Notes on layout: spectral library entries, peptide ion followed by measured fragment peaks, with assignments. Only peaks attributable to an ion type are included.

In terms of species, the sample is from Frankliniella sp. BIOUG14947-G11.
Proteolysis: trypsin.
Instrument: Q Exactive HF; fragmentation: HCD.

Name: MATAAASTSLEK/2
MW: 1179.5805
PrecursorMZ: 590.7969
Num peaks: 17
129.10 33 y1-H2O
145.10 23 int(AT-CO)
147.11 19 y1
173.09 16 int(AT)
175.09 37 a2
203.08 50 b2
286.12 20 b3-H2O
304.13 14 b3
357.16 13 b4-H2O
389.24 15 y3
480.75 18 y10-H2O²⁺
664.35 21 y6
735.39 61 y7
806.42 100 y8
877.46 52 y9
978.51 57 y10
1049.54 18 y11
Match probability: 99%

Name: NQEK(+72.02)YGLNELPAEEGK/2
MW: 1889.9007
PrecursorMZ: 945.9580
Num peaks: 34
129.10 3 y1-H2O
169.10 2 int(PA)
204.13 10 y2
215.11 3 a2
226.08 15 b2-NH3
243.11 34 b2
298.14 3 int(PAE)
312.15 4 int(EK(+72.02)-H2O)
315.17 5 y3-H2O
330.17 9 int(EK(+72.02))
333.18 9 y3
355.12 6 b3-NH3
372.15 22 b3
427.18 9 int(PAEE)
462.22 6 y4
533.25 4 y5
554.26 3 b4-H2O
555.24 8 b4-NH3
572.27 21 b4
612.30 6 y6-H2O
630.31 100 y6
735.33 6 b5
743.39 19 y7
872.43 6 y8
888.41 4 b7-NH3
905.43 3 b7
986.48 18 y9
1099.56 6 y10
1148.52 3 b9
1156.58 47 y11
1302.63 2 y12-NH3
1319.65 40 y12
1519.76 13 y13
1648.80 6 y14
Match probability: 90%

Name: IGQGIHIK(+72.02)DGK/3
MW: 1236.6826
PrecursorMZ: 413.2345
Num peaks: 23
110.07 15 immonium H
129.10 29 y1-H2O
130.09 6 y1-NH3
143.12 10 a2
147.11 7 y1
171.11 13 b2
186.09 26 int(GQ)
186.12 8 y2-H2O
204.13 77 y2
243.11 28 int(GQG)
319.16 16 y3
385.21 25 y6²⁺
470.27 23 y8²⁺
519.28 33 y4
525.29 12 y9-H2O²⁺
525.78 32 y9-NH3²⁺
554.29 12 y10-NH3²⁺
562.81 100 y10²⁺
566.29 9 int(HIK(+72.02)D)
606.34 12 b6
632.36 25 y5
769.42 46 y6
939.52 23 y8
Match probability: 90%